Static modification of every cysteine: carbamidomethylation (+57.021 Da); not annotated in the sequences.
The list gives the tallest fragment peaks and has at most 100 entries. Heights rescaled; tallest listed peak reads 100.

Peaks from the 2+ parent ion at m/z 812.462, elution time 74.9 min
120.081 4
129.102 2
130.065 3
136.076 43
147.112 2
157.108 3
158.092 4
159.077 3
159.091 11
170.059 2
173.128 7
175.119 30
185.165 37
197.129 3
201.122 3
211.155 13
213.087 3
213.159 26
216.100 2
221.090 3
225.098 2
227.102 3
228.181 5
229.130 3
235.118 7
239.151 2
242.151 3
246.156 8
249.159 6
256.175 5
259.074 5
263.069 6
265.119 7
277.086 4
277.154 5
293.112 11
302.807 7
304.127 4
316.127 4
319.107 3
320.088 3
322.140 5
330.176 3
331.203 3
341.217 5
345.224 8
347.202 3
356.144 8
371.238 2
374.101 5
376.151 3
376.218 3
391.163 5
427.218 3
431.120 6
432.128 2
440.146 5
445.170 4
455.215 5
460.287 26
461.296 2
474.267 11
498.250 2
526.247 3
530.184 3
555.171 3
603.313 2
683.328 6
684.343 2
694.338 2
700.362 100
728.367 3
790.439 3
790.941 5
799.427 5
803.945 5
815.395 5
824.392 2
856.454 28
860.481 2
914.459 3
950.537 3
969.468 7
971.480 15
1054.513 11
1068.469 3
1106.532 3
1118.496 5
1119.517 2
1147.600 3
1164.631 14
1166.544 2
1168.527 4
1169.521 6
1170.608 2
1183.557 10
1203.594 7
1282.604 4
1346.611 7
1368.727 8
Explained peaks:
175.119  y1
246.156  y2
347.202  y3
460.287  y4
860.481  y8
1368.727  y13
256.175  b2
950.537  b9
1164.631  b11
157.108  y1-H2O
158.092  y1-NH3
229.130  y2-NH3
330.176  y3-NH3
239.151  b2-NH3
1147.600  b11-NH3
228.181  a2
803.945  parent-NH3++
What it could be:
1. RVPTPNVSVVDLTAR: 99%
PTMs: none
Chemical formula: C70H122N22O22
Calculated mass: 1622.9104 Da
Intensity explained: 17%
Cleavages seen: 7 of 14
Measured neutral mass: 1622.909 Da

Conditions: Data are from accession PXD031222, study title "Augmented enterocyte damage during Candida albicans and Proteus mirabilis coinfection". The study covers Candida albicans and Proteus mirabilis HI4320. Recorded for this sample: strain: HI4320; medium: KBM cell culture medium; treatment: none (unconditioned medium); time: 5 h. Proteolysis was carried out with trypsin. Recorded on Q Exactive HF.